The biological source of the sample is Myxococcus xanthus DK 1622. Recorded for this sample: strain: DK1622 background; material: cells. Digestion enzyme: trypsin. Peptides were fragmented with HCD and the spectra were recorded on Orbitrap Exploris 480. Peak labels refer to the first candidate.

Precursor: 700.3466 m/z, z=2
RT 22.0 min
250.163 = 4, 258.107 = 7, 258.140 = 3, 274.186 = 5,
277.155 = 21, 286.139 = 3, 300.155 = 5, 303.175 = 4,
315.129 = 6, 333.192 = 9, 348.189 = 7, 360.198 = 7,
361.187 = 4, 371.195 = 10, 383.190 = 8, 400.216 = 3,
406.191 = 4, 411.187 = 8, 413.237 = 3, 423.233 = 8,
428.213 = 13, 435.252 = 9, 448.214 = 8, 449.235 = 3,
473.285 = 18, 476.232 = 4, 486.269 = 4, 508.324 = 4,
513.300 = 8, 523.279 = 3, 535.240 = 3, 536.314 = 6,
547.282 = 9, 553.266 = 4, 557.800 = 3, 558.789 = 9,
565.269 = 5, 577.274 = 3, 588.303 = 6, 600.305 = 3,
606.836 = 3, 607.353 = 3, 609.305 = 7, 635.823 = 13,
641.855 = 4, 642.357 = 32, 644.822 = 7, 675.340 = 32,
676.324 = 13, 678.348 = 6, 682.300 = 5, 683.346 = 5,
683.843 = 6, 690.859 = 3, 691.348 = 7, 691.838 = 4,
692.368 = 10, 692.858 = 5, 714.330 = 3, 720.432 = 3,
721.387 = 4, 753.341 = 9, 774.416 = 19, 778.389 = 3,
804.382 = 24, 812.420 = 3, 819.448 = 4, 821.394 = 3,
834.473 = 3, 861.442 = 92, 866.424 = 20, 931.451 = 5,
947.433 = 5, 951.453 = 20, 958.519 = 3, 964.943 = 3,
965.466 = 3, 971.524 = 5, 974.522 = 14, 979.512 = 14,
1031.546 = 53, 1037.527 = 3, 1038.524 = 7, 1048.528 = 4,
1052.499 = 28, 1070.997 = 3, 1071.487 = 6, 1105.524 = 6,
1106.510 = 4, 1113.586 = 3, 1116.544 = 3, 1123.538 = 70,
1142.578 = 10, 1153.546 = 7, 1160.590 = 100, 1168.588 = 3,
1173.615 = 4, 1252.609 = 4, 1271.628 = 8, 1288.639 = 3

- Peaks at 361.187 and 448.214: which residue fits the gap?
  A difference of 87.027 is observed; it matches serine (S), residue mass 87.032.

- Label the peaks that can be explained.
  361.19 → y3
448.21 → y4
547.28 → y5
676.32 → y6
804.38 → y7
951.45 → y8
476.23 → y8++
1052.50 → y9
1123.54 → y10
277.16 → b2
348.19 → b3
449.24 → b4
1105.52 → y10-H2O
1106.51 → y10-NH3
553.27 → y10-H2O++
691.35 → precursor-H2O++
691.84 → precursor-NH3++

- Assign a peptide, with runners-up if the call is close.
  {"YIATFQEVSGER": "confident"}

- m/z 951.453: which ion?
  m/z: 951.453 | Ion: y8 | Description: the last 8 residues (FQEVSGER), charge 1+

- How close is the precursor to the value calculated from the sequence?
  Calculated m/z: 700.3462; error: +0.5 ppm.

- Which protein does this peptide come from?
  Phosphotransferase (MXAN_2042, Q1DAQ2), residues 261 to 272.